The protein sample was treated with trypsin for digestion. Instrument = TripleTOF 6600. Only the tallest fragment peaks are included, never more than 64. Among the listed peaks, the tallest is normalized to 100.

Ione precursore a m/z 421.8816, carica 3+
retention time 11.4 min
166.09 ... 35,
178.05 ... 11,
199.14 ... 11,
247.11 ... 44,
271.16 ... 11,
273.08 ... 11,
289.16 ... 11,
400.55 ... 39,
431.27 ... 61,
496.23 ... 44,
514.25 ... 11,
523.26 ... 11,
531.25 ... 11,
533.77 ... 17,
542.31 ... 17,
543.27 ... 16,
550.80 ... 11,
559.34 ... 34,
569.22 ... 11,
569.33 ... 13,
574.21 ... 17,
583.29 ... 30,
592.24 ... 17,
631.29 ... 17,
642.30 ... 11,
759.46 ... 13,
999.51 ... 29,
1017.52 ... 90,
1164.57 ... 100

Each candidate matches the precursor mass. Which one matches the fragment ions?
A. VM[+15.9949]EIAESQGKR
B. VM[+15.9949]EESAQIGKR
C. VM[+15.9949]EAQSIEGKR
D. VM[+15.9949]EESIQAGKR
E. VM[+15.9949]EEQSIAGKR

D. Tally of matched b and y ions: 3 for A, 4 for B, 3 for C, 6 for D and 4 for E.

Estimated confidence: 99%
Peak annotations: 431.27 [y4], 559.34 [y5], 1017.52 [y9], 1164.57 [y10], 247.11 [b2], 592.24 [b5], 542.31 [y5-NH3], 999.51 [y9-H2O], 574.21 [b5-H2O]